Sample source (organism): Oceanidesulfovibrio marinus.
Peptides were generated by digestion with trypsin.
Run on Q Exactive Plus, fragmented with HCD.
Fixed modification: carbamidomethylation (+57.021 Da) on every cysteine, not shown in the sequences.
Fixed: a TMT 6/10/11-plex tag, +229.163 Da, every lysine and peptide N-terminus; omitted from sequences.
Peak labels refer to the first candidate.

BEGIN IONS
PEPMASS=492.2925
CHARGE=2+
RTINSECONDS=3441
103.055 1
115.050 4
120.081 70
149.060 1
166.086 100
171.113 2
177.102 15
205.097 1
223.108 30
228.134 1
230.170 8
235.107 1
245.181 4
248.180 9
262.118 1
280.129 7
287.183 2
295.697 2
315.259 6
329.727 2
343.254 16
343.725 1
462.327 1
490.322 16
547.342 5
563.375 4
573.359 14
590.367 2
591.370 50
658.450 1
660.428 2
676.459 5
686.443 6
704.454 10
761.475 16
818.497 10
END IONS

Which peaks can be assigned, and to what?
- internal-GG, 115.050
- imm. F, 120.081
- y1, 166.086
- internal-IG, 171.113
- y2-H2O, 205.097
- y2, 223.108
- internal-IGG, 228.134
- tag ion, 230.170
- y3-H2O, 262.118
- y3, 280.129
- a1, 315.259
- b1, 343.254
- a2, 462.327
- b2, 490.322
- a3, 563.375
- b3-H2O, 573.359
- b3, 591.370
- a4, 676.459
- b4-H2O, 686.443
- b4, 704.454
- b5, 761.475
- b6, 818.497

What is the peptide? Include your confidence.
IFTIGGF
Confidence in the match: firm
Lower-ranked matches: nothing close

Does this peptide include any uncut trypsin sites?
It has none.

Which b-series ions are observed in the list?
b1, b2, b3, b4, b5 and b6.

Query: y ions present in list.
y1, y2 and y3.

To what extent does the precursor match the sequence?
From the calculated m/z, 492.2918, an error of +1.4 ppm follows.